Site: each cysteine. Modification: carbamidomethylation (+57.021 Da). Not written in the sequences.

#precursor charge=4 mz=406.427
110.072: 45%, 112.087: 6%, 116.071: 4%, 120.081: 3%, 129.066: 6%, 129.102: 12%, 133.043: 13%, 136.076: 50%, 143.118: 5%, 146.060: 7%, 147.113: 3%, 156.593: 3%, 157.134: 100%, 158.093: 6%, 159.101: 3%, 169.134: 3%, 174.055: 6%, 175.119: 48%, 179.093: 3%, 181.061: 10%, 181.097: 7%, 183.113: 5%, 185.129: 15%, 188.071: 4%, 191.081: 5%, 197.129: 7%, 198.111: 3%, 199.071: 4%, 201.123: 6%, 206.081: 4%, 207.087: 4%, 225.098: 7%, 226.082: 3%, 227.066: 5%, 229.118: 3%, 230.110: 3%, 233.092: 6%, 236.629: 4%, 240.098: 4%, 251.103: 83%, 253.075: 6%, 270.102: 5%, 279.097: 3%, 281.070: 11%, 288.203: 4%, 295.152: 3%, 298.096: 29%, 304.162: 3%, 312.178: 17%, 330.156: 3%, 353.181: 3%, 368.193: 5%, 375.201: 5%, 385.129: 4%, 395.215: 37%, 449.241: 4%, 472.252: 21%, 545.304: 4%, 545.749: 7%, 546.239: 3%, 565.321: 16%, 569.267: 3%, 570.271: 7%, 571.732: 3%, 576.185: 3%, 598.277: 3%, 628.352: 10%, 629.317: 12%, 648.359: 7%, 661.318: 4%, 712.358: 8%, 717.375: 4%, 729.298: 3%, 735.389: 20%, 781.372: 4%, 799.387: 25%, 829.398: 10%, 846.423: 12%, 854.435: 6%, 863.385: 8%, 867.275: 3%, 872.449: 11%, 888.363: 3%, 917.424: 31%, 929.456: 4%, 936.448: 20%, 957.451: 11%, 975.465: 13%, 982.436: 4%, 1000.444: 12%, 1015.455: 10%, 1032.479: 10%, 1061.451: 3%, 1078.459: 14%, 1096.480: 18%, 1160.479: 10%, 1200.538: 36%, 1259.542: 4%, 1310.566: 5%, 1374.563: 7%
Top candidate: ALDYCHSM[+15.9949]GIM[+15.9949]HR, 0.99
Mods: oxidation on M8 and oxidation on M11 | Matched intensity: 46% | Bonds covered: 8 of 12 | Precursor neutral mass: 1621.679 Da
Marked peaks: 110.07 immonium H | 112.09 immonium R-17 | 133.04 immonium C(cam) | 136.08 immonium Y | 156.59 y2^2 | 157.13 a2 | 158.09 y1-17 | 175.12 y1 | 185.13 b2 | 198.11 y3-64^2 | 230.11 y3^2 | 295.15 y2-17 | 312.18 y2 | 385.13 internal CHS | 395.22 y3-64 | 565.32 y5-64 | 571.73 y9-18^2 | 576.19 internal DYCH | 629.32 y5 | 712.36 y6-64 | 799.39 y7-64 | 863.39 y7 | 936.45 y8-64 | 982.44 y8-18 | 1000.44 y8 | 1096.48 y9-64 | 1160.48 y9 | 1259.54 y10-64 | 1374.56 y11-64

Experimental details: Species listed for the study: Spodoptera frugiperda and Trichoplusia ni. Sample conditions: strain: Sf21; material: cells; extract: tryptic peptides, high pH reversed-phase prefractionated; method: MaxQuant Andromeda peak list, HCD FTMS. Proteins were digested with trypsin. Fragment peaks have been charge-reduced to 1+ wherever their charge could be determined.